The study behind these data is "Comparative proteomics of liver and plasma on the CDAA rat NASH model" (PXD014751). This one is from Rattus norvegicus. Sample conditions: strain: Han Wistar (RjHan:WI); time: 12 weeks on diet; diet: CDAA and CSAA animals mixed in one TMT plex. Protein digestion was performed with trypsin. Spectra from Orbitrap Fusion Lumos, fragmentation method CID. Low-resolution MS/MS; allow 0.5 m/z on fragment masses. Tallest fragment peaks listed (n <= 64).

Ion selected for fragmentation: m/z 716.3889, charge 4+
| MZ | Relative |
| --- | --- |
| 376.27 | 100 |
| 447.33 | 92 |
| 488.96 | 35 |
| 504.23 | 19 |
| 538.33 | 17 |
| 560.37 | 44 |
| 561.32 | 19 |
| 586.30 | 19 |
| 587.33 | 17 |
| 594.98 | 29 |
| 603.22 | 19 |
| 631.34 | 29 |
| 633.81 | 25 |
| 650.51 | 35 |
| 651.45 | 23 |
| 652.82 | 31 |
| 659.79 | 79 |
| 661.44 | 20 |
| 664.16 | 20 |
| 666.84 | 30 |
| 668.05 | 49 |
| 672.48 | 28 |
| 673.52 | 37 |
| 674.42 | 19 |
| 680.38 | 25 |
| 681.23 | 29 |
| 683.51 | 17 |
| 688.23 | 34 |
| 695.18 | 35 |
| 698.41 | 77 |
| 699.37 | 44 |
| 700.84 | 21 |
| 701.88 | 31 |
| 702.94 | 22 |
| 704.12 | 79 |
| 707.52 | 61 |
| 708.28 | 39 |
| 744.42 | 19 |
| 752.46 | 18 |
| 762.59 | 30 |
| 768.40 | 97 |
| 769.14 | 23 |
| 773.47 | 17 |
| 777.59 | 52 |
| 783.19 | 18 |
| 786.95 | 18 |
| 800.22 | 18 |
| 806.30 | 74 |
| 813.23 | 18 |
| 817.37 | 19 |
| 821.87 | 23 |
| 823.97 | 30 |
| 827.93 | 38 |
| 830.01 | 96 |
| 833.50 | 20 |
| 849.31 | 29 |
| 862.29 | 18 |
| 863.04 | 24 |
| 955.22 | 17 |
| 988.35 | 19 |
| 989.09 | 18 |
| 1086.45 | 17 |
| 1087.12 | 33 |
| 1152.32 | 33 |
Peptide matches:
1. [TMT6plex]-QLM[Oxidation]DNEVLM[Oxidation]AFTSYATIILAK[TMT6plex] [0.90]
Modified residues: a TMT 6/10/11-plex tag on the N-terminus, oxidation on M3, oxidation on M9 and a TMT 6/10/11-plex tag on K21
Formula: C123[13C]8H214N26[15N]2O38S2
Monoisotopic mass: 2861.5324 Da
Mass error: -2.1 ppm
Cleavages seen: 8 of 20
Species: Rattus norvegicus
Neutral mass: 2861.526 Da
Matched peaks: {"376.27": "y(1)+", "447.33": "y(2)+", "704.12": "b(10)++", "777.59": "b(11)++", "560.37": "y(3)+", "827.93": "b(12)++", "673.52": "y(4)+", "1152.32": "b(18)++", "988.35": "b(15)++", "674.42": "y(4)+ isotope", "561.32": "y(3)+ isotope"}